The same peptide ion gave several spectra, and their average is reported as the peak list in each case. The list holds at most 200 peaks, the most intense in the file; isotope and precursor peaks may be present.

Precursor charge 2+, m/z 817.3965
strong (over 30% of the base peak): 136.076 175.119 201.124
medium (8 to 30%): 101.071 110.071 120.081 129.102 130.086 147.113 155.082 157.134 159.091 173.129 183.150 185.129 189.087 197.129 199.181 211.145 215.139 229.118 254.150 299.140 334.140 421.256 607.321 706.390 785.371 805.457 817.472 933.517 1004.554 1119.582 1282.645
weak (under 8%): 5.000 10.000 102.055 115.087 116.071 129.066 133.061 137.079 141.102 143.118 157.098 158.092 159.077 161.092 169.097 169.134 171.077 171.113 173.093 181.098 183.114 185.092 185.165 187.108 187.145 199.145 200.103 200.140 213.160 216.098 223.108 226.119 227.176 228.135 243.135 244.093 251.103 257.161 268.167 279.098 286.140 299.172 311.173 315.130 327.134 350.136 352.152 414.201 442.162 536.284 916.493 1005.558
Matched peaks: imm Y at 136.076 | y(1) at 175.119 | y(10) at 1119.582 | y(3) at 421.256 | imm F at 120.081 | y(9) at 1004.554 | y(6) at 706.390 | b(3)-H2O at 334.140 | y(7) at 805.457 | y(11) at 1282.645 | y(8) at 933.517 | YY-CO internal at 299.140 | y(5) at 607.321 | imm Q at 101.071 | b(2) at 189.087 | a(2) at 161.092 | VA internal at 171.113 | y(9) isotope at 1005.558 | AQ internal at 200.103 | SY-CO internal at 223.108 | imm Y isotope at 137.079 | b(2)-H2O at 171.077 | QV internal at 228.135 | DAQ internal at 315.130 | YD internal at 279.098 | y(1)-NH3 at 158.092 | YYD internal at 442.162 | y(4) at 536.284 | VAD internal at 286.140 | VA-CO internal at 143.118 | SY internal at 251.103 | b(3) at 352.152 | YY internal at 327.134 | QV-CO internal at 200.140 | y(2)-NH3 at 257.161 | y(8)-NH3 at 916.493 | AQV internal at 299.172 | DAQV internal at 414.201 | YDA internal at 350.136 | VV internal at 199.145
Potential peptides: {"TSYYDAQVVADFVR": "99%"}
Chemical formula: C74H108N18O24
Theoretical neutral mass: 1632.7784 Da
Intensity explained: 53%
Backbone bonds with an ion: 11 of 13

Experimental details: Sample source (organism): Escherichia coli. The spectra were recorded with HCD fragmentation.